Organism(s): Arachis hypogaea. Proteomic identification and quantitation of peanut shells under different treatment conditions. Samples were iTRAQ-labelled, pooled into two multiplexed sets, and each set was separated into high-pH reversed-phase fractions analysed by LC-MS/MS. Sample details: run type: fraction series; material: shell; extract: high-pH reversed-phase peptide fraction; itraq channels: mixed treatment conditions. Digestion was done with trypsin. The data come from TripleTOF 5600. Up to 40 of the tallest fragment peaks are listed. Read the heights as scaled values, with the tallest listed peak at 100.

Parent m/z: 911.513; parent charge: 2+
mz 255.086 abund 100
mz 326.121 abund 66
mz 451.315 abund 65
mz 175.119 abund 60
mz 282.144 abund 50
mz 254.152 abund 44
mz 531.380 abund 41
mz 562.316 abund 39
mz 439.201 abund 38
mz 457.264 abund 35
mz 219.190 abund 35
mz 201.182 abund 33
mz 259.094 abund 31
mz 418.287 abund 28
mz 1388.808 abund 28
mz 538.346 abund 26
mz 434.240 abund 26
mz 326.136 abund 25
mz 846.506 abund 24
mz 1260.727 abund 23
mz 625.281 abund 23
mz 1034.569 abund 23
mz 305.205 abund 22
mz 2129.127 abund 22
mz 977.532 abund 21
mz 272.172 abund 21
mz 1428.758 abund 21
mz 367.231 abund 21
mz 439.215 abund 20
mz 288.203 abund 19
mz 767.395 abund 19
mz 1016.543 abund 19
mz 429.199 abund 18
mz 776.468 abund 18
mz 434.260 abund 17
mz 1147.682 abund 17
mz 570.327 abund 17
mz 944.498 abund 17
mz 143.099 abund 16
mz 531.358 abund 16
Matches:
1) [iTRAQ8plex]-EQLLGMSLGLISTR | fairly confident
Molecular formula: C72[13C]7H140N21[15N]O24S; Monoisotopic mass: 1821.0337 Da; Backbone bonds with an ion: 6 of 13; Species: Arachis hypogaea
Peak assignments: y1 175.119, b1 434.260, b2 562.316, y8 846.506, y9 977.532, y10-H2O 1016.543, y10 1034.569, y12 1260.727, y13 1388.808